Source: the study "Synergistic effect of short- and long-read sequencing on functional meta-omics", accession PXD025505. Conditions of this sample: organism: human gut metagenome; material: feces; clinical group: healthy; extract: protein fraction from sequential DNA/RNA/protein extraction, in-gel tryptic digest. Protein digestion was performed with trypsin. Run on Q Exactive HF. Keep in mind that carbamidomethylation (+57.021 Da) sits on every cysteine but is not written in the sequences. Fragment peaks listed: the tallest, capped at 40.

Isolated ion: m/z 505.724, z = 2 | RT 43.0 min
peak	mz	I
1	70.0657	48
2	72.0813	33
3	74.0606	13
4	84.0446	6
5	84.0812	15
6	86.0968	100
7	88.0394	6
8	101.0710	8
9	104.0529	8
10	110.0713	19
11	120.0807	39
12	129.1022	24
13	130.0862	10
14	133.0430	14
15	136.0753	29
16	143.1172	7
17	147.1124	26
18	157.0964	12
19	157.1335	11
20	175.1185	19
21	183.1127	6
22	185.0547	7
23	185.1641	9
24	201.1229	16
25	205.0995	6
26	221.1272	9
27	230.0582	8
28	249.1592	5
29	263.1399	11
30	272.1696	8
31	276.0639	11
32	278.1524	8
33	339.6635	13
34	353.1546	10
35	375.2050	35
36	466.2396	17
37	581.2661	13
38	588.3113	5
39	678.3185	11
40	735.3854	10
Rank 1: CDFNVPMK (prob. 0.99)
Elemental formula: C43H67N11O13S2
Calculated mass: 1009.4361 Da
Share of listed intensity explained: 44%
Bond coverage: 5 of 7
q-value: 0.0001
Measured neutral mass: 1009.433 Da
Order not shown by the fragments: C1-D2, N4-V5
Identified fragments: P immonium = 70.0657, V immonium = 72.0813, K-NH3 immonium = 84.0812, D immonium = 88.0394, M immonium = 104.0529, F immonium = 120.0807, y1-H2O+ = 129.1022, y1-NH3+ = 130.0862, a1+ = 133.0430, y1+ = 147.1124, b2+ = 276.0639, y2+ = 278.1524, y3+ = 375.2050, y5+ = 588.3113, y6+ = 735.3854